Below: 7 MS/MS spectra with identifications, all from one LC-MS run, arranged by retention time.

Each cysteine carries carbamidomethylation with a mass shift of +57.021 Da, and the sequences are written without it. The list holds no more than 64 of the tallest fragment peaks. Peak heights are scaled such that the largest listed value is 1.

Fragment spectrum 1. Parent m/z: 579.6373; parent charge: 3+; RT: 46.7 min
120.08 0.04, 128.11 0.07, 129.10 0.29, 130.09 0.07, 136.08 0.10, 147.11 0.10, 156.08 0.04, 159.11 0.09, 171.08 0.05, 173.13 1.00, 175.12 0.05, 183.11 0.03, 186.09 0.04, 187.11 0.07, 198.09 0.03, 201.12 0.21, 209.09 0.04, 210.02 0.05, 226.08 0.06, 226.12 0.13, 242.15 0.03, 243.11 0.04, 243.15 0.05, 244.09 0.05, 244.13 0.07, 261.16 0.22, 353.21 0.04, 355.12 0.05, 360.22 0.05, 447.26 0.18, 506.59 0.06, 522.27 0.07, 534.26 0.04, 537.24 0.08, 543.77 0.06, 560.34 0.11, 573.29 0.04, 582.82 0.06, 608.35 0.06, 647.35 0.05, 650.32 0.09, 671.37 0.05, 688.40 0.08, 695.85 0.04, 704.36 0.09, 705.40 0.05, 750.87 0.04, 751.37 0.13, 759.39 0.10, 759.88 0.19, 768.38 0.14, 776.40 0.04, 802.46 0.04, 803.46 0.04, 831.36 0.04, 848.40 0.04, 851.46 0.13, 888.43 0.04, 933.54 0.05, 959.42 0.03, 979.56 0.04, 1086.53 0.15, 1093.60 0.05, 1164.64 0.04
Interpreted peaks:
147.11 → y1 +K
261.16 → y2 +N
360.22 → y3 +V
447.26 → y4 +S
560.34 → y5 +I
688.40 → y6 +Q
851.46 → y7 +Y
979.56 → y8 +K
1093.60 → y9 +N
1164.64 → y10 +A
582.82 → y10^2
647.35 → y11^2 +E
704.36 → y12^2 +N
201.12 → b2 +TV
129.10 → y1-H2O
130.09 → y1-NH3
243.15 → y2-H2O
244.13 → y2-NH3
671.37 → y6-NH3
695.85 → y12-NH3^2
759.39 → y13-H2O^2
759.88 → y13-NH3^2
183.11 → b2-H2O
173.13 → a2
159.11 → internal SV-CO
186.09 → internal AN
187.11 → internal SV
226.08 → internal NE-H2O
242.15 → internal QI
243.11 → internal QN
244.09 → internal NE
136.08 → immonium Y
Candidate peptides:
- TVQNEANKYQISVNK picked at isotope +1, probability 90%
Mods: none | Residues whose order the peaks leave open: T1-V2

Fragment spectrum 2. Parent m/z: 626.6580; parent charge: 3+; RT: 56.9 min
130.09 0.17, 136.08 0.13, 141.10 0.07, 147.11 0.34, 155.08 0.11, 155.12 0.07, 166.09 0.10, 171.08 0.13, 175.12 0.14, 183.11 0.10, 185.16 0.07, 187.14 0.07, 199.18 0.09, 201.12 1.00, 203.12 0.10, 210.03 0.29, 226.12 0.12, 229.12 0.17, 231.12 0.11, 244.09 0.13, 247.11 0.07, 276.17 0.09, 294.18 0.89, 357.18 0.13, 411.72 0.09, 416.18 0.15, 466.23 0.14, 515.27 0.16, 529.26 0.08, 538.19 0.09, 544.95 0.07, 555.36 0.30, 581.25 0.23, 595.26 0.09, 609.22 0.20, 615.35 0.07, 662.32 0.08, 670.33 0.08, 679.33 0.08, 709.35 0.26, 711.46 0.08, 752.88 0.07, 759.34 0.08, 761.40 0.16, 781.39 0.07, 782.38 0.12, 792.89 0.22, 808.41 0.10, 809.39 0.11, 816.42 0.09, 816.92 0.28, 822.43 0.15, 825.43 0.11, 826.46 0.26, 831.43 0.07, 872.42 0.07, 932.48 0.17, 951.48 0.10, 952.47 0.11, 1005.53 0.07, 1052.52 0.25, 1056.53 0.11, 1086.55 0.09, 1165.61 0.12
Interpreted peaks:
147.11 → y1 +K
294.18 → y2 +F
466.23 → y4 +GD
709.35 → y6 +KD
822.43 → y7 +I
411.72 → y7^2
951.48 → y8 +E
1052.52 → y9 +T
1165.61 → y10 +I
761.40 → y13^2 +NNK
825.43 → y14^2 +Q
229.12 → b2 +DL
357.18 → b3 +Q
1056.53 → b9
792.89 → b14^2
130.09 → y1-NH3
276.17 → y2-H2O
752.88 → y13-NH3^2
816.42 → y14-H2O^2
816.92 → y14-NH3^2
201.12 → a2
416.18 → internal KDGD
Candidate peptides:
- DLQNNKITEIKDGDFK, probability 99%
Mods: none | Residues whose order the peaks leave open: D1-L2, N4-K6, K11-D12, G13-D14

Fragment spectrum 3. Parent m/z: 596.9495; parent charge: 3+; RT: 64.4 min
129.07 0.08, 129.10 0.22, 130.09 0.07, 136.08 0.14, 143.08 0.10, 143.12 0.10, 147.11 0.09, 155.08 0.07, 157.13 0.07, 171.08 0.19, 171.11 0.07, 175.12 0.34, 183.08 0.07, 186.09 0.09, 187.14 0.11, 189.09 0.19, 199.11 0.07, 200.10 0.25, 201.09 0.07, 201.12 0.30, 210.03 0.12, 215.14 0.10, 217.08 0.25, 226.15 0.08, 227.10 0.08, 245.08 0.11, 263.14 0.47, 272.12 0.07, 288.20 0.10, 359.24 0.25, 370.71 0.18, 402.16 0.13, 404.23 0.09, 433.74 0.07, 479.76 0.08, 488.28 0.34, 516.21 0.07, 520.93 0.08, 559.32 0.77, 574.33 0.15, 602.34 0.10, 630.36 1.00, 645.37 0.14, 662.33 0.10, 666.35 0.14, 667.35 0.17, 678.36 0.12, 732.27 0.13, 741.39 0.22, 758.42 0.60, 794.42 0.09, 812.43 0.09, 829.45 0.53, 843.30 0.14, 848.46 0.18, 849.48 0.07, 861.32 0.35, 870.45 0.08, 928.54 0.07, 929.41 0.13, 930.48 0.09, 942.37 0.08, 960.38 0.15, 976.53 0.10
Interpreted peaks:
175.12 → y1 +R
288.20 → y2 +L
359.24 → y3 +A
488.28 → y4 +E
559.32 → y5 +A
630.36 → y6 +A
758.42 → y7 +Q
829.45 → y8 +A
217.08 → b2 +TD
402.16 → b4 +GQ
861.32 → b8
741.39 → y7-NH3
370.71 → y7-H2O^2
812.43 → y8-NH3
843.30 → b8-H2O
942.37 → b9-H2O
189.09 → a2
143.08 → internal AA
143.12 → internal VA-CO
171.11 → internal VA
183.08 → internal AE-H2O
186.09 → internal GQ
200.10 → internal AQ
201.09 → internal AE
245.08 → internal DE
272.12 → internal AAE
Candidate peptides:
- TDGQSQDEVAQAAEALR, probability 99%
Mods: none | Residues whose order the peaks leave open: T1-D2, G3-Q4, S5-E8

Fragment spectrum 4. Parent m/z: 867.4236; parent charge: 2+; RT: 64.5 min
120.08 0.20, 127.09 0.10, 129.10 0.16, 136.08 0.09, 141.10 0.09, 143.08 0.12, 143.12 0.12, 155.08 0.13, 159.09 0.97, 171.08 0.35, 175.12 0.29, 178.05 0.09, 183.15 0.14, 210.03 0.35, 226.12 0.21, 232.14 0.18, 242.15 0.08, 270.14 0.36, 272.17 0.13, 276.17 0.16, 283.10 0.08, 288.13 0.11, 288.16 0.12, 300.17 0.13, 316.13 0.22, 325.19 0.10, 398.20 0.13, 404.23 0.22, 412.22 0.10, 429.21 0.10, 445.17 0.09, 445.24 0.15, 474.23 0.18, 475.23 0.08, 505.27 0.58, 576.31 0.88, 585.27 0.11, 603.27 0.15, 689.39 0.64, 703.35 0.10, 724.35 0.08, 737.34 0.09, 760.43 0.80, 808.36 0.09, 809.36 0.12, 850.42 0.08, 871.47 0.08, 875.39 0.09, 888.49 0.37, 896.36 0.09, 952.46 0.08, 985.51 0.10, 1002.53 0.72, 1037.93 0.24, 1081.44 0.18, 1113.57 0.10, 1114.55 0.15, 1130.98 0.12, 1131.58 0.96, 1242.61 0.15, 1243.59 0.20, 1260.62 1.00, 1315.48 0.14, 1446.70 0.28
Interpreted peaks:
175.12 → y1 +R
276.17 → y2 +T
404.23 → y3 +Q
505.27 → y4 +T
576.31 → y5 +A
689.39 → y6 +L
760.43 → y7 +A
888.49 → y8 +Q
1002.53 → y9 +N
1131.58 → y10 +E
1260.62 → y11 +E
1446.70 → y12 +W
288.16 → b3 +SSL
474.23 → b4 +W
603.27 → b5 +E
871.47 → y8-NH3
985.51 → y9-NH3
1113.57 → y10-H2O
1114.55 → y10-NH3
1242.61 → y11-H2O
1243.59 → y11-NH3
270.14 → b3-H2O
585.27 → b5-H2O
272.17 → internal LW-CO
288.13 → internal WE-CO
300.17 → internal LW
316.13 → internal WE
429.21 → internal LWE
445.17 → internal WEE
159.09 → immonium W
Candidate peptides:
- SSLWEENQALATQTR, probability 99%
Mods: none | Residues whose order the peaks leave open: S1-L3

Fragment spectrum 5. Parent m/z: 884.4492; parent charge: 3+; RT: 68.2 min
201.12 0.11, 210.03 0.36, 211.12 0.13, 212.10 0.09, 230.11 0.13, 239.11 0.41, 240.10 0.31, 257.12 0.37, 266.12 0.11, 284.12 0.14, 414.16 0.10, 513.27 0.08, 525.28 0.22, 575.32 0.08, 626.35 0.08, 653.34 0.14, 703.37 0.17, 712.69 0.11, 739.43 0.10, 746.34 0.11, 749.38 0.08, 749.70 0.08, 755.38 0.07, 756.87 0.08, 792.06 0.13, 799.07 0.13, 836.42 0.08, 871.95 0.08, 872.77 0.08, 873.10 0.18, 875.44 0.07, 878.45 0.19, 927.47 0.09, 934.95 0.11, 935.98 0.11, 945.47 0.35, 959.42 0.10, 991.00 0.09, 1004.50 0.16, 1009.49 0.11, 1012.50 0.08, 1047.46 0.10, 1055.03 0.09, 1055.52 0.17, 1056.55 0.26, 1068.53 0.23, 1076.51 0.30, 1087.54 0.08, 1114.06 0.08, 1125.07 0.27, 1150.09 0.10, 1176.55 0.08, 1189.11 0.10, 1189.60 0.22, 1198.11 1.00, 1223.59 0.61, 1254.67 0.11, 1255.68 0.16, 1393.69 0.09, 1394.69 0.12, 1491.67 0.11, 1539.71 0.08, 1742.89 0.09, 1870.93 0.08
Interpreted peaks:
525.28 → y4
653.34 → y5 +Q
1742.89 → y15
871.95 → y15^2
1056.55 → y19^2
1114.06 → y20^2 +D
1198.11 → y22^2 +PA
799.07 → y22^3
257.12 → b2 +QQ
1189.11 → y22-H2O^2
1189.60 → y22-NH3^2
239.11 → b2-H2O
240.10 → b2-NH3
756.87 → b15-NH3^2
934.95 → b18-NH3^2
991.00 → b19-H2O^2
1055.03 → b20-H2O^2
1055.52 → b20-NH3^2
878.45 → precursor-H2O^3
284.12 → internal PAD
Candidate peptides:
- QQPADAAARPGVHETLNEIQHQLQ, probability 90%
Mods: none | Residues whose order the peaks leave open: P3-A4, A6-R9, P10-I19, H21-Q24

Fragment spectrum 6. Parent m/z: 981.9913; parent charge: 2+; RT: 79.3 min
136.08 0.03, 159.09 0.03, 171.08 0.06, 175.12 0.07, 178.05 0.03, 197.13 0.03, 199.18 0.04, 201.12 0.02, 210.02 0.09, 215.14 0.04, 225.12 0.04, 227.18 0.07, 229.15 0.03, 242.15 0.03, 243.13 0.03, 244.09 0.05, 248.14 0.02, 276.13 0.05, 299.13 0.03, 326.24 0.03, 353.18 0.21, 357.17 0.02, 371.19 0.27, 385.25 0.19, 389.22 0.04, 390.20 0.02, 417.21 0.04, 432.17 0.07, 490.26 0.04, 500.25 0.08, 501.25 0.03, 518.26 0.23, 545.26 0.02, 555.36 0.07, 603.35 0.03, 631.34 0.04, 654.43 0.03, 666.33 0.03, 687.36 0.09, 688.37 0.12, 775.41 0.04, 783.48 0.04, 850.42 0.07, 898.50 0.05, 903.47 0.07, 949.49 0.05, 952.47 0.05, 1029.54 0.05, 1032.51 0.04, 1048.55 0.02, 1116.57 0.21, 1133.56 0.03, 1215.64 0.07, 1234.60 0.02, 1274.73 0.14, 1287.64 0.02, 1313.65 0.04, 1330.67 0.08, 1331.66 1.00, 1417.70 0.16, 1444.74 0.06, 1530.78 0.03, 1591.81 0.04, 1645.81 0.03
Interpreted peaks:
175.12 → y1 +R
688.37 → y6
775.41 → y7 +S
903.47 → y9 +GA
1032.51 → y10 +E
1133.56 → y11 +T
1234.60 → y12 +T
1331.66 → y13 +P
666.33 → y13^2
1444.74 → y14 +I
1591.81 → y15 +F
243.13 → b2 +EI
371.19 → b3 +Q
518.26 → b4 +F
631.34 → b5 +I
1313.65 → y13-H2O
225.12 → b2-H2O
353.18 → b3-H2O
500.25 → b4-H2O
215.14 → a2
490.26 → a4
603.35 → a5
242.15 → internal IQ
248.14 → internal QF-CO
276.13 → internal QF
389.22 → internal IQF
417.21 → internal PFTA
Candidate peptides:
- EIQFIPTTEGASPPFTAR picked at isotope +1, probability 90%
Mods: none | Residues whose order the peaks leave open: E1-I2, G10-A11, P13-A17

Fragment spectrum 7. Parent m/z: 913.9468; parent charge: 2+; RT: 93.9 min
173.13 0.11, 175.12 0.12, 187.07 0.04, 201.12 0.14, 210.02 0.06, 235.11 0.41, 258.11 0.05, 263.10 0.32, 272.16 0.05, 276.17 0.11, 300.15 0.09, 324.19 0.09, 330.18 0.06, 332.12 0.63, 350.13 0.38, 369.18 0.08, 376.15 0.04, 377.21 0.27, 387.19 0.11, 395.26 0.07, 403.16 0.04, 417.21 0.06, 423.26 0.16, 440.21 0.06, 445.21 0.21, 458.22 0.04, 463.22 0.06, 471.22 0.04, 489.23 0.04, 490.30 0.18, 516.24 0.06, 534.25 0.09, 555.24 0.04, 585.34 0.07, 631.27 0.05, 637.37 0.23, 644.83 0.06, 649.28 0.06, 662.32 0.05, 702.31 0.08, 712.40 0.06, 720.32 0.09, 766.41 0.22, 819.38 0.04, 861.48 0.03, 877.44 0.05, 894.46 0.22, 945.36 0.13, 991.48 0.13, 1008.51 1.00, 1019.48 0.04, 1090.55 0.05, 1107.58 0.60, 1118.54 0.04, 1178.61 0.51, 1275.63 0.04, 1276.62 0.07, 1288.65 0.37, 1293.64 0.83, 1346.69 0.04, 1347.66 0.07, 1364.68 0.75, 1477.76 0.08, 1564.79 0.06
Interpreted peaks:
175.12 → y1 +R
276.17 → y2 +T
377.21 → y3 +T
490.30 → y4 +L
637.37 → y5 +F
766.41 → y6 +E
894.46 → y7 +Q
1008.51 → y8 +N
1107.58 → y9 +V
1178.61 → y10 +A
1293.64 → y11 +D
1364.68 → y12 +A
1477.76 → y13 +L
1564.79 → y14 +S
263.10 → b2 +DF
350.13 → b3 +S
463.22 → b4 +L
534.25 → b5 +A
649.28 → b6 +D
720.32 → b7 +A
877.44 → y7-NH3
991.48 → y8-NH3
1090.55 → y9-NH3
1275.63 → y11-H2O
1276.62 → y11-NH3
1347.66 → y12-NH3
332.12 → b3-H2O
445.21 → b4-H2O
516.24 → b5-H2O
631.27 → b6-H2O
702.31 → b7-H2O
235.11 → a2
173.13 → internal SL-CO
187.07 → internal AD
201.12 → internal SL
258.11 → internal QE
272.16 → internal SLA
300.15 → internal LAD
387.19 → internal SLAD
471.22 → internal VNQE
Candidate peptides:
- DFSLADAVNQEFLTTR, probability 99%
Mods: none | Residues whose order the peaks leave open: D1-F2

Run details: Source species: Homo sapiens. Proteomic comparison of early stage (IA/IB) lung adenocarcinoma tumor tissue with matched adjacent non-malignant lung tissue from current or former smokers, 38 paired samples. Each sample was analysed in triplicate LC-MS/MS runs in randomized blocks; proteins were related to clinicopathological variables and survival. Sample details: material: lung tissue; clinical group: adjacent non-malignant lung tissue; method: nanoLC-MS/MS, Q Exactive Plus, data-dependent, label-free. Fragmented using HCD.